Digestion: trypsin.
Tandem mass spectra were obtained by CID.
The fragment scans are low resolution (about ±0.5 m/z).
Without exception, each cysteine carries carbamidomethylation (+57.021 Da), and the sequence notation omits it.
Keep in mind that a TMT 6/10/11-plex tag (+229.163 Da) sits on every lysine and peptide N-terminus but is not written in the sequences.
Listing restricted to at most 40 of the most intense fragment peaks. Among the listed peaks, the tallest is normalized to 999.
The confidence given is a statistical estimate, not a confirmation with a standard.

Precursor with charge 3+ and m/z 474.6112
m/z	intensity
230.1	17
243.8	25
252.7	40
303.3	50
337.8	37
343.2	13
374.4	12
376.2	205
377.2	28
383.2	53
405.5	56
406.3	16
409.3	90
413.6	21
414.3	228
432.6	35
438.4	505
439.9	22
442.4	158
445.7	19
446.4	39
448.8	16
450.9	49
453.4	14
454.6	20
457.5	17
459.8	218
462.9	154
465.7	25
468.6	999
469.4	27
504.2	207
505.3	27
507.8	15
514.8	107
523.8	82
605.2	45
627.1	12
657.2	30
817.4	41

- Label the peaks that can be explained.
  * 468.6 = parent-H2O+++
* 459.8 = b6++
* 504.2 = y2
* 376.2 = y1
* 514.8 = b7-H2O++
* 409.3 = b5++
* 523.8 = b7++
* 383.2 = y4++
* 303.3 = y3++
* 605.2 = y3
* 817.4 = b5
* 252.7 = y2++
* 657.2 = b4
* 377.2 = y1 13C
* 505.3 = y2 13C

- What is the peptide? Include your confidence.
  1. ISLNCTQK, 99%

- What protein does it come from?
  NIF3-like protein 1 (Nif3l1, Q9EQ80), residues 208 to 215; number of other genes with the same peptide: 1.